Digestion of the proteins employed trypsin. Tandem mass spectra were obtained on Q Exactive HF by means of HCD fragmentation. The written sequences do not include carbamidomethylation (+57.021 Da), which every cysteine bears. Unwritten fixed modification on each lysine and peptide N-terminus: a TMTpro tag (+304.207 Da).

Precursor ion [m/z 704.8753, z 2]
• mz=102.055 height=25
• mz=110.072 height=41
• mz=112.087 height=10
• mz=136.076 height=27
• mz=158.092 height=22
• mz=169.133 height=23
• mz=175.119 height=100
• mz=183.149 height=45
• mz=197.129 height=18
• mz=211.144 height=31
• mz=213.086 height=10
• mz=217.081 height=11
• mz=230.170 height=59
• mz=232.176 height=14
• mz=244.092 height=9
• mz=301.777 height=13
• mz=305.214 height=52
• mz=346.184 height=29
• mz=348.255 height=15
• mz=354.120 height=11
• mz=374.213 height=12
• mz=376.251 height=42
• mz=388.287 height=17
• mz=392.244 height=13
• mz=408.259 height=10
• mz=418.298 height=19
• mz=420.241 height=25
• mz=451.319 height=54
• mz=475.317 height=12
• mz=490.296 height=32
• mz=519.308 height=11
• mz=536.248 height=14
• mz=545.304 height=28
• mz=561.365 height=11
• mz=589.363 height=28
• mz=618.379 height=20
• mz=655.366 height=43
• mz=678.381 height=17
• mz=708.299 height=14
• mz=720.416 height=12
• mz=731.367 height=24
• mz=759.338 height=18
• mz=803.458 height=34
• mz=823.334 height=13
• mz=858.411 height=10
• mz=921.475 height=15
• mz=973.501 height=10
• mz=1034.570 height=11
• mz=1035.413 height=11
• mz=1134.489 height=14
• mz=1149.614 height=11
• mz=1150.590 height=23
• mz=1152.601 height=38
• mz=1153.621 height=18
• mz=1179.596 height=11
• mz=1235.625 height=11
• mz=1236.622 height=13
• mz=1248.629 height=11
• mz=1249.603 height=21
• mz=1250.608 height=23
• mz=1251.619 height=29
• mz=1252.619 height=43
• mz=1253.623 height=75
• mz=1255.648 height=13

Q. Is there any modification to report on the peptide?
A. No, none.

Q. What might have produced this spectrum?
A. MLEGEGLAER
Posterior probability: 99%

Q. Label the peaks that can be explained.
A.
102.055 → imm E
112.087 → imm R-NH3
158.092 → y1-NH3
175.119 → y1
305.214 → intact tag
408.259 → a1
545.304 → y5
678.381 → b3
731.367 → y7
921.475 → b6
973.501 → y9

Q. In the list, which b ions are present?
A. b3 and b6.